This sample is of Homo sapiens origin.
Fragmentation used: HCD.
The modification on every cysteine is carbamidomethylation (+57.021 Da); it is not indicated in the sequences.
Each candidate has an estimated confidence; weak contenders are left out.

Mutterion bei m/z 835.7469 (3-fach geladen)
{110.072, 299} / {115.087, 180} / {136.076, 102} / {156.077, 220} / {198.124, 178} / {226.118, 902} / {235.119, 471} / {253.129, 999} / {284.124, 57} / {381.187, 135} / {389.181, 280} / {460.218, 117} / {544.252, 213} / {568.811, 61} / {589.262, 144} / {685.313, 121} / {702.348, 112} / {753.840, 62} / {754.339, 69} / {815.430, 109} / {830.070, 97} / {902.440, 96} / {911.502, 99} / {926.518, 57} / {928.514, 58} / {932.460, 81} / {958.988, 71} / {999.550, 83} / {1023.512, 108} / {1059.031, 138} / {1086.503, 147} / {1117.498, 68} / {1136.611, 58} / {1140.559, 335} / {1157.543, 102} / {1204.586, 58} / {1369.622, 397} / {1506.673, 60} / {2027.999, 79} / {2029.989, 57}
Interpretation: PQYAEILLAHPDAPMSQVYGAPH, probability 99%
Molecular formula: C114H169N29O33S | Precursor error: +1.2 ppm | Matched intensity: 92% | Backbone bonds with an ion: 16 of 22 | Organism: Homo sapiens | Neutral mass: 2504.219 Da
Interpreted peaks: 156.077 is y1, 253.129 is y2, 381.187 is y4, 544.252 is y5, 1086.503 is y10, 1157.543 is y11, 1369.622 is y13, 685.313 is y13(2+), 1506.673 is y14, 753.840 is y14(2+), 902.440 is y17(2+), 958.988 is y18(2+), 1023.512 is y19(2+), 1059.031 is y20(2+), 1140.559 is y21(2+), 1204.586 is y22(2+), 226.118 is b2, 389.181 is b3, 460.218 is b4, 589.262 is b5, 702.348 is b6, 815.430 is b7, 928.514 is b8, 999.550 is b9, 1136.611 is b10, 568.811 is b10(2+), 235.119 is y2-H2O, 2027.999 is y19-H2O, 198.124 is a2, 830.070 is precursor-NH3(3+), 284.124 is internal-PDA, 110.072 is imm(H), 136.076 is imm(Y), 754.339 is y14(2+) isotope